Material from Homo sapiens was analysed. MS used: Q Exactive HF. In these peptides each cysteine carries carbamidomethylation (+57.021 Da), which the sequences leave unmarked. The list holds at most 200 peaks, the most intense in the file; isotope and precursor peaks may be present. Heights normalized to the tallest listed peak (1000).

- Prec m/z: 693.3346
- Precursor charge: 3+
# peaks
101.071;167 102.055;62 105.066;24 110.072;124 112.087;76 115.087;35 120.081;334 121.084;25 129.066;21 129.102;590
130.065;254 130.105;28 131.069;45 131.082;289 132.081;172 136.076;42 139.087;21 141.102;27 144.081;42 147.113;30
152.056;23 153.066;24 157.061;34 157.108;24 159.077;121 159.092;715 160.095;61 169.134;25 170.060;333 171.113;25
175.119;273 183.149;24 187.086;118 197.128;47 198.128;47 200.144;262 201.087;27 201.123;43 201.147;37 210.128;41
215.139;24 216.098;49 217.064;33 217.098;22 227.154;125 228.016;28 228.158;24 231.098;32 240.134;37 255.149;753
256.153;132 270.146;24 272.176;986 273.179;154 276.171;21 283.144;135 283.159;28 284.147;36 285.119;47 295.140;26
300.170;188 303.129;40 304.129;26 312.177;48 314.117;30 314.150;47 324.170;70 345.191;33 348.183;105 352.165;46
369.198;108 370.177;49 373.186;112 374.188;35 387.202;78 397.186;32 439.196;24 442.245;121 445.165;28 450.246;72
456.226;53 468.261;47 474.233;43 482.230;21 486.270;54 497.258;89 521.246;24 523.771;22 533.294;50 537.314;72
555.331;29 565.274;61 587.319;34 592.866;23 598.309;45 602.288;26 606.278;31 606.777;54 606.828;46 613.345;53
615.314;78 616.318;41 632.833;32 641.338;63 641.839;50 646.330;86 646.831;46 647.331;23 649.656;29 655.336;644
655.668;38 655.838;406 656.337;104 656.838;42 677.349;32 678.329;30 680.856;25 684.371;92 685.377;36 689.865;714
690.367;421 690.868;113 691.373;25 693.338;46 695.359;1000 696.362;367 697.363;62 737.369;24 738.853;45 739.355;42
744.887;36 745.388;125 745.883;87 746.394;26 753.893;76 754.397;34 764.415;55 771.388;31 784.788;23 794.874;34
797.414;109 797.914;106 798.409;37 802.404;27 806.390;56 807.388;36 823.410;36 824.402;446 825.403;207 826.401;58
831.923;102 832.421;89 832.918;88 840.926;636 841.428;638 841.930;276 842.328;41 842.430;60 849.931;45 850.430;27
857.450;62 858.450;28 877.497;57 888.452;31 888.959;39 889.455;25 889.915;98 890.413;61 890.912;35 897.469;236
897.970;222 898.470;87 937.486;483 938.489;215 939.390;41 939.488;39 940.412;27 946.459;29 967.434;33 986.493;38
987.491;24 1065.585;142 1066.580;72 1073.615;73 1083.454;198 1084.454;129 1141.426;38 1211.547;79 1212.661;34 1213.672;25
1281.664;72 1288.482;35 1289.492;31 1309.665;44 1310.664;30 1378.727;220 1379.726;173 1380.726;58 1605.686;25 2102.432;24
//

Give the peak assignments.
* 175.119 = y1 +R
* 312.177 = y2 +H
* 369.198 = y3 +G
* 497.258 = y4 +Q
* 598.309 = y5 +T
* 695.359 = y6 +P
* 348.183 = y6^2
* 824.402 = y7 +E
* 937.486 = y8 +L
* 1065.585 = y9 +K
* 533.294 = y9^2
* 606.828 = y10^2 +F
* 738.853 = y12^2 +PS[Phospho]
* 889.915 = y15^2 +SSQ
* 946.459 = y16^2 +L
* 300.170 = b2 +WL
* 387.202 = b3 +S
* 474.233 = b4 +S
* 602.288 = b5 +Q
* 157.108 = y1-H2O
* 677.349 = y6-H2O
* 678.329 = y6-NH3
* 806.390 = y7-H2O
* 1281.664 = y11-H3PO4
* 641.338 = y11-H3PO4^2
* 1378.727 = y12-H3PO4
* 689.865 = y12-H3PO4^2
* 753.893 = y13-H3PO4^2
* 797.414 = y14-H3PO4^2
* 840.926 = y15-H3PO4^2
* 897.469 = y16-H3PO4^2
* 456.226 = b4-H2O
* 272.176 = a2
* 693.338 = precursor^3
* 201.123 = internal-LS
* 216.098 = internal-SQ
* 276.171 = internal-FK
* 285.119 = internal-SSQ-H2O
* 303.129 = internal-SSQ
* 521.246 = internal-PTQGH
* 101.071 = Q immonium
* 102.055 = E immonium
* 110.072 = H immonium
* 112.087 = R-NH3 immonium
* 120.081 = F immonium
* 159.092 = W immonium
* 121.084 = F immonium M+1
* 160.095 = W immonium M+1
* 273.179 = a2 M+1
* 641.839 = y11-H3PO4^2 M+1
* 690.367 = y12-H3PO4^2 M+1
* 690.868 = y12-H3PO4^2 M+2
* 691.373 = y12-H3PO4^2 M+3
* 696.362 = y6 M+1
* 697.363 = y6 M+2
* 739.355 = y12^2 M+1
* 754.397 = y13-H3PO4^2 M+1
* 797.914 = y14-H3PO4^2 M+1
* 798.409 = y14-H3PO4^2 M+2
* 807.388 = y7-H2O M+1
* 825.403 = y7 M+1
* 826.401 = y7 M+2
* 841.428 = y15-H3PO4^2 M+1
* 841.930 = y15-H3PO4^2 M+2
* 842.430 = y15-H3PO4^2 M+3
* 890.413 = y15^2 M+1
* 890.912 = y15^2 M+2
* 897.970 = y16-H3PO4^2 M+1
* 898.470 = y16-H3PO4^2 M+2
* 938.489 = y8 M+1
* 939.488 = y8 M+2
* 1066.580 = y9 M+1
* 1379.726 = y12-H3PO4 M+1
* 1380.726 = y12-H3PO4 M+2

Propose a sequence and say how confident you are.
#1 WLSSQPS[Phospho]FKLEPTQGHR | 99%

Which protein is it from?
Cyclin-T1 (CCNT1, O60563), residues 334 to 350.

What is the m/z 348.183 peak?
The identity of the m/z 348.183 peak is y6^2: the last 6 residues (PTQGHR), charge 2+.

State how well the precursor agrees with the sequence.
Since the calculated m/z is 693.3334, the error works out to +1.8 ppm.

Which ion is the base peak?
The ion y6 gives the peak at m/z 695.359; it corresponds to the last 6 residues (PTQGHR), charge 1+.